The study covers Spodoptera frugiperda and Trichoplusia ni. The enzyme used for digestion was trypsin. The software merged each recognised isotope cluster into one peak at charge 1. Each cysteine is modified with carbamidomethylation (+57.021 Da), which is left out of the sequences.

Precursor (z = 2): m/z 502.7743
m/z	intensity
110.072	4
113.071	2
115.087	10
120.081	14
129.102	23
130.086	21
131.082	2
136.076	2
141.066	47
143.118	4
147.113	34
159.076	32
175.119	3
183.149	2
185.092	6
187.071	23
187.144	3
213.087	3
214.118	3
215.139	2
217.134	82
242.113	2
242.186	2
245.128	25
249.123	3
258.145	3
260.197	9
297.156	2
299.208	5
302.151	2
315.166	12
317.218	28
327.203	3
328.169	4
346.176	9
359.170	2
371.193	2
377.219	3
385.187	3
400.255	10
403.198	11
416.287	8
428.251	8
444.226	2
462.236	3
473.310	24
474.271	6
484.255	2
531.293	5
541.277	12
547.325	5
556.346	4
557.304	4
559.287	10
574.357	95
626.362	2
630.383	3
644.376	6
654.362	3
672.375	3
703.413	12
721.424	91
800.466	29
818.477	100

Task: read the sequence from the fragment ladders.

Precursor neutral mass is 1003.534 Da (m/z 502.7743, charge state 2+).

y ions, from the C-terminus, starting at water plus a proton (19.018):
y1 147.113: +128.095 = K
y2 260.197: +113.084 = L/I
y3 317.218: +57.021 = G
y4 416.287: +99.069 = V
y5 473.310: +57.023 = G
y6 574.357: +101.047 = T
y7 721.424: +147.067 = F
y8 818.477: +97.053 = P
From the last y ion to the intact peptide (MH+): 186.06 = a gap consistent with W, or A + D, or E + G

Reading, N- to C-terminus: (186.06 Da)PFTGVGLK (unresolved stretches are given as masses). Any L could be I.

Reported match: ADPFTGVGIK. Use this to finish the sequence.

AD accounts for the 186.06 gap (calc. 186.064).
The whole peptide comes to 1003.534 Da, against 1003.534 measured.

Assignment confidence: firm
Peak labels: immonium F = 120.081, y1-H2O = 129.102, y1-NH3 = 130.086, y1 = 147.113, a2 = 159.076, internal DP-CO = 185.092, b2 = 187.071, internal DP = 213.087, internal GVG = 214.118, internal PF-CO = 217.134, y2-H2O = 242.186, internal PF = 245.128, internal FT = 249.123, internal TGV = 258.145, y2 = 260.197, y3-H2O = 299.208, internal TGVG = 315.166, y3 = 317.218, internal GVGI = 327.203, internal PFT = 346.176, internal PFTG = 403.198, y4 = 416.287, y5 = 473.310, y6-H2O = 556.346, internal PFTGVG = 559.287, y6 = 574.357, y7-H2O = 703.413, y7 = 721.424, y8-H2O = 800.466, y8 = 818.477